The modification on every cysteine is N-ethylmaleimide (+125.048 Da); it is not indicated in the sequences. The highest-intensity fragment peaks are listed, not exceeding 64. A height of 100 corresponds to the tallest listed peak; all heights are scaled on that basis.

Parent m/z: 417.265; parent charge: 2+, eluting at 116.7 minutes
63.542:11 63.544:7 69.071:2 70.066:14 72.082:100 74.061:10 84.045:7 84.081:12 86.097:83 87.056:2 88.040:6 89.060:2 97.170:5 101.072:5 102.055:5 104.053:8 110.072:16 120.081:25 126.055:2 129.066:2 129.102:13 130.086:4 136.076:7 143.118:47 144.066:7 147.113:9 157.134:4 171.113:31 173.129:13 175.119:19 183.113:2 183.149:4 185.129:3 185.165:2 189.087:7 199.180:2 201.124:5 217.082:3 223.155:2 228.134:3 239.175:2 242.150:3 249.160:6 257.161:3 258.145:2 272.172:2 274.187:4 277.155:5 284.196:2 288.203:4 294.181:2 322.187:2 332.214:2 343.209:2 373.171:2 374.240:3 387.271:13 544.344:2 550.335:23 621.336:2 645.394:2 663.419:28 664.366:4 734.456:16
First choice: VALYLVR (0.99)
Theoretical neutral mass: 832.5171 Da | Matched intensity: 61% | Bond coverage: 6 of 6 | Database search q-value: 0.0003 | Precursor neutral mass: 832.515 Da
Labelled peaks: 72.082: imm(V) | 86.097: imm(L/I) | 136.076: imm(Y) | 143.118: a2+ | 157.134: int. AL-CO | 171.113: b2+ | 175.119: y1+ | 185.129: int. AL | 249.160: int. LY-CO | 257.161: y2-NH3+ | 274.187: y2+ | 277.155: int. LY | 284.196: b3+ | 332.214: y5++ | 387.271: y3+ | 550.335: y4+ | 663.419: y5+ | 734.456: y6+

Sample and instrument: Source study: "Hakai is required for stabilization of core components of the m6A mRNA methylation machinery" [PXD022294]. The sample comes from Drosophila melanogaster. Sample details: strain: S2R+; material: cells; genotype: control knockdown (lacZ dsRNA). The proteins were cleaved with trypsin. These are HCD spectra acquired on Q Exactive Plus.